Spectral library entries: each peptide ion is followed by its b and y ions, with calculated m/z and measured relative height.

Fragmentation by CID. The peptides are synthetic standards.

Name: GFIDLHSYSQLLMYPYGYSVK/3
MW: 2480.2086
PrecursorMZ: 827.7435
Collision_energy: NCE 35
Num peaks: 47
246.181 1 y2
277.153 1 y5^2
318.181 2 b3
333.213 2 y3
342.179 1 b6^2
407.211 5 y7^2
433.208 1 b4
467.227 1 b8^2
488.742 11 y8^2
496.277 3 y4
510.743 2 b9^2
546.292 2 b5
553.298 4 y5
554.263 7 y9^2
574.772 12 b10^2
610.805 5 y10^2
631.314 52 b11^2
667.347 3 y11^2
683.351 6 b6
687.856 95 b12^2
716.361 9 y6
731.376 5 y12^2
770.383 4 b7
813.414 100 y7
834.908 3 b14^2
856.424 2 y14^2
899.940 3 y15^2
933.446 4 b8
964.966 2 b16^2
968.469 1 y16^2
976.477 88 y8
993.477 6 b17^2
1020.479 3 b9
1075.009 15 b18^2
1082.525 3 y18^2
1107.518 50 y9
1118.525 3 b19^2
1148.537 4 b10
1168.059 5 b20^2
1212.601 1 y20^2
1220.602 10 y10
1261.621 9 b11
1333.686 1 y11
1374.705 5 b12
1461.745 1 y12
1505.746 3 b13
1668.809 1 b14

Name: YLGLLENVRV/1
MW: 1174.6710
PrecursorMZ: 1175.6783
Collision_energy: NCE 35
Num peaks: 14
334.176 2 b3
373.256 4 y3
447.260 6 b4
487.299 75 y4
560.344 7 b5
616.341 9 y5
689.387 11 b6
729.425 8 y6
803.430 6 b7
842.509 9 y7
899.531 34 y8
902.498 19 b8
1012.615 10 y9
1058.599 100 b9

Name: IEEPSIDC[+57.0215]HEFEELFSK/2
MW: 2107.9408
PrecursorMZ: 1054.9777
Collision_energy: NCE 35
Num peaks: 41
372.177 2 b3
381.213 8 y3
469.229 1 b4
494.297 9 y4
556.261 2 b5
583.280 2 y9^2
605.756 1 b10^2
623.340 9 y5
663.295 3 y10^2
669.345 5 b6
679.290 2 b11^2
720.809 3 y11^2
743.811 2 b12^2
752.383 4 y6
777.351 5 y12^2
784.372 5 b7
808.333 2 b13^2
820.867 5 y13^2
869.393 100 y14^2
899.451 12 y7
933.914 20 y15^2
938.409 5 b15^2
944.403 2 b8
981.925 4 b16^2
998.436 9 y16^2
1028.494 16 y8
1081.462 3 b9
1165.552 8 y9
1210.505 4 b10
1325.583 23 y10
1357.573 5 b11
1440.610 30 y11
1486.615 5 b12
1553.694 4 y12
1615.658 5 b13
1640.726 2 y13
1728.742 6 b14
1737.779 6 y14
1866.821 1 y15
1875.811 3 b15
1962.843 2 b16

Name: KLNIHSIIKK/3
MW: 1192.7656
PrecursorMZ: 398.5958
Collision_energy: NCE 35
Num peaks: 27
138.108 1 y2^2
147.113 16 y1
194.650 1 y3^2
235.160 1 b4^2
242.186 12 b2
251.192 1 y4^2
275.208 2 y2
303.690 41 b5^2
347.206 16 b6^2
356.229 1 b3
363.237 4 y6^2
403.748 7 b7^2
419.779 2 y7^2
460.290 10 b8^2
469.313 13 b4
476.801 21 y8^2
501.376 10 y4
524.337 83 b9^2
533.343 100 y9^2
588.408 34 y5
606.372 9 b5
693.404 1 b6
725.467 2 y6
806.488 5 b7
838.551 1 y7
919.572 16 b8
952.594 1 y8

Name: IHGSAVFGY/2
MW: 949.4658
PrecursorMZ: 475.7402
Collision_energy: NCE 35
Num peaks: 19
182.081 40 y1
239.103 60 y2
251.150 1 b2
283.158 1 b6^2
308.172 1 b3
356.692 1 b7^2
385.203 12 b8^2
386.171 85 y3
395.204 1 b4
419.198 1 y8^2
466.241 5 b5
485.239 2 y4
556.277 1 y5
565.309 100 b6
643.309 1 y6
700.330 1 y7
712.378 90 b7
769.399 65 b8
837.389 1 y8

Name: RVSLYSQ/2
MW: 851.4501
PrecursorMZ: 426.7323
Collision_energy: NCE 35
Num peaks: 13
147.076 17 y1
234.108 54 y2
256.177 2 b2
310.182 2 b5^2
343.209 3 b3
353.698 5 b6^2
397.172 17 y3
456.293 23 b4
510.256 3 y4
597.288 2 y5
619.356 100 b5
696.356 1 y6
706.388 54 b6

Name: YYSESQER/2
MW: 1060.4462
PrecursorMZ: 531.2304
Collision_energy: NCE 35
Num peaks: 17
175.119 1 y1
260.130 1 y4^2
304.162 2 y2
324.651 1 y5^2
327.134 30 b2
368.167 1 y6^2
414.166 6 b3
432.220 3 y3
449.699 2 y7^2
519.252 10 y4
543.209 2 b4
630.241 1 b5
648.295 8 y5
735.327 100 y6
758.299 1 b6
887.342 1 b7
898.390 3 y7

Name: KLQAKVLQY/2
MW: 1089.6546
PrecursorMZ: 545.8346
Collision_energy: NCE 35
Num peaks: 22
182.081 11 y1
242.186 30 b2
285.192 1 b5^2
310.140 27 y2
334.726 5 b6^2
361.216 4 y6^2
370.245 16 b3
391.268 6 b7^2
423.224 17 y3
425.245 3 y7^2
441.282 48 b4
455.298 100 b8^2
481.787 8 y8^2
522.292 17 y4
569.377 31 b5
650.387 33 y5
668.445 33 b6
721.424 42 y6
781.529 71 b7
849.483 50 y7
909.588 10 b8
962.567 69 y8

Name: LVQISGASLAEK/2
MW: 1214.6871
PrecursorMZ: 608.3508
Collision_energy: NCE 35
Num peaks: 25
213.160 10 b2
276.155 7 y2
338.187 1 y7^2
341.218 50 b3
347.193 10 y3
381.703 4 y8^2
438.245 1 y9^2
454.302 28 b4
460.277 11 y4
502.275 100 y10^2
541.334 45 b5
547.309 26 y5
551.809 6 y11^2
598.356 11 b6
618.346 12 y6
669.393 13 b7
675.367 81 y7
756.425 9 b8
762.399 84 y8
869.509 7 b9
875.483 60 y9
940.546 10 b10
1003.542 43 y10
1069.589 9 b11
1102.610 1 y11

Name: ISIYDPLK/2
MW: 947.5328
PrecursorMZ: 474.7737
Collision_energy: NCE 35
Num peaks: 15
147.113 1 y1
201.123 39 b2
236.642 1 y4^2
260.197 1 y2
314.207 3 b3
318.174 1 y5^2
357.250 28 y3
374.716 21 y6^2
477.271 1 b4
592.298 11 b5
635.340 65 y5
689.350 1 b6
748.424 100 y6
802.435 3 b7
835.456 50 y7

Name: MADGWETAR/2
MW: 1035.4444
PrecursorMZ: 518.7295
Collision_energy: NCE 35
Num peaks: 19
175.119 13 y1
203.085 18 b2
238.627 1 y4^2
246.156 5 y2
318.112 14 b3
347.204 18 y3
360.177 1 y6^2
375.133 9 b4
417.691 4 y7^2
453.209 4 y8^2
476.246 50 y4
561.213 22 b5
662.326 20 y5
690.255 8 b6
719.347 29 y6
791.303 3 b7
834.374 100 y7
862.340 4 b8
905.411 28 y8